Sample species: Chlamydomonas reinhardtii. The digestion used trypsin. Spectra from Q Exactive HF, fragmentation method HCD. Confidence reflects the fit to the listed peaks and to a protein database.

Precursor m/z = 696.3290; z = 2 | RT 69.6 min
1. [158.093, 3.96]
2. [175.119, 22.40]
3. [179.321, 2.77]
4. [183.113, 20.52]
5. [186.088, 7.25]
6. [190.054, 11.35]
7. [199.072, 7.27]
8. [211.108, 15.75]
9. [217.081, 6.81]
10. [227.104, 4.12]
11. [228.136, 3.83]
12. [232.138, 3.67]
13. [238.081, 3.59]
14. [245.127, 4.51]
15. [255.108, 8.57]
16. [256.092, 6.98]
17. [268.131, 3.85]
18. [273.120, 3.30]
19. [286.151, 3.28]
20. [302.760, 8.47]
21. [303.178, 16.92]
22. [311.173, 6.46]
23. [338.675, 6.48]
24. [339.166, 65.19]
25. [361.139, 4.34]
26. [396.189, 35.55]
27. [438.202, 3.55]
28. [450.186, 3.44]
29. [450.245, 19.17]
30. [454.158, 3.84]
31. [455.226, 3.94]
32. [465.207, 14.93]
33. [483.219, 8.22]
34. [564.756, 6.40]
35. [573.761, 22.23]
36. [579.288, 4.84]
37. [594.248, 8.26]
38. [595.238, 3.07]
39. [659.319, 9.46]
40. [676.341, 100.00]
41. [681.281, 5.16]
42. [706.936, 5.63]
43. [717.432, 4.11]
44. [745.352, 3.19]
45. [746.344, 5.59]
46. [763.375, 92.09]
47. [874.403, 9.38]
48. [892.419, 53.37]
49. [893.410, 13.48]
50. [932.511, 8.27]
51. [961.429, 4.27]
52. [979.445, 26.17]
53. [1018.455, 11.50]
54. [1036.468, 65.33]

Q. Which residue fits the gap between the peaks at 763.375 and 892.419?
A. Spacing 129.044 -> glutamate (E), residue mass 129.043.

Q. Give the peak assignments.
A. 175.119: y1, 303.178: y2, 450.245: y3, 579.288: y4, 676.341: y5, 763.375: y6, 892.419: y7, 979.445: y8, 1036.468: y9, 228.136: b2, 158.093: y1-NH3, 286.151: y2-NH3, 659.319: y5-NH3, 746.344: y6-NH3, 874.403: y7-H2O, 438.202: y7-NH3++, 961.429: y8-H2O, 1018.455: y9-H2O, 573.761: y10-H2O++, 211.108: b2-NH3, 339.166: b3-NH3, 396.189: b4-NH3, 483.219: b5-NH3, 186.088: int QG, 199.072: int SE-H2O, 217.081: int SE, 227.104: int PE, 255.108: int QGS-H2O, 273.120: int QGS

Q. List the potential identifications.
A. QVQGSESPEFQR
Match probability: 0.99
Also possible: none found